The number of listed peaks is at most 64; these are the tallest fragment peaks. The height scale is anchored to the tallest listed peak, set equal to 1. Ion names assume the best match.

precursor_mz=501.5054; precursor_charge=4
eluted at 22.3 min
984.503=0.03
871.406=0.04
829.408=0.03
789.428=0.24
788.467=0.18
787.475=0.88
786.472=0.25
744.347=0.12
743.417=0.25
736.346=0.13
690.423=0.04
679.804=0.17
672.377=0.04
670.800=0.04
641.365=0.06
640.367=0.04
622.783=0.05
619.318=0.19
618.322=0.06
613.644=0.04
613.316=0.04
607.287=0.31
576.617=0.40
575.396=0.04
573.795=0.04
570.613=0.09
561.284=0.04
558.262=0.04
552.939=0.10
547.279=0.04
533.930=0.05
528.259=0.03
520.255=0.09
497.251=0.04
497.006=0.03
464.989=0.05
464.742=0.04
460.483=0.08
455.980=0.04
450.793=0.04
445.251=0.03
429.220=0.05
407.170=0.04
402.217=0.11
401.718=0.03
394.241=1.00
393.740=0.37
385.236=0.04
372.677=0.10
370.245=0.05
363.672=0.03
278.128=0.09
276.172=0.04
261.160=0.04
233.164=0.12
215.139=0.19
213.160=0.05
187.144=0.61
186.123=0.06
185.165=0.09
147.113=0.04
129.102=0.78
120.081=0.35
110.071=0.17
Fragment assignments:
y2 +CR 278.13
y3 +E 407.17
y4 +L 520.26
y5 +S 607.29
y6 +H 744.35
y6 2+ 372.68
y7 2+ +L 429.22
y9 2+ +EE 558.26
y10 2+ +E 622.78
y11 2+ +N 679.80
y12 2+ +I 736.35
y13 3+ +K 533.93
y14 3+ +G 552.94
y15 3+ +A 576.62
y16 3+ +K 619.32
y16 4+ 464.74
b2 +FK 276.17
b10 2+ 573.80
y6-H2O 2+ 363.67
y11-H2O 2+ 670.80
prec-H2O 4+ 497.01
prec-NH3 4+ 497.25
internal AGKI 370.25
imm H 110.07
imm F 120.08
y16 4+ 13C 464.99
Assignment: FKAGKINEEELHSLECR [99%]
PTMs: none
Molecular formula: C86H139N25O28S
Calculated monoisotopic mass: 2001.9942 Da
Explained intensity: 31%
Bonds covered: 14 of 16
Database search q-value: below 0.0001
Source protein: Dihydroxy-acid dehydratase (ilvD, B2UR52)
Location: 168-184
Taxon: Akkermansia muciniphila
Measured neutral mass: 2001.992 Da
Residues the ladder does not order: C16-R17

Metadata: The biological material was derived from Akkermansia muciniphila ATCC BAA-835. Sample details: strain: MucT (ATCC BAA-835); material: cells; medium: basal medium; treatment: vehicle control; time: 21 h. The peptides come from proteins digested with trypsin. MS instrument: Orbitrap Exploris 480 | fragmentation: HCD.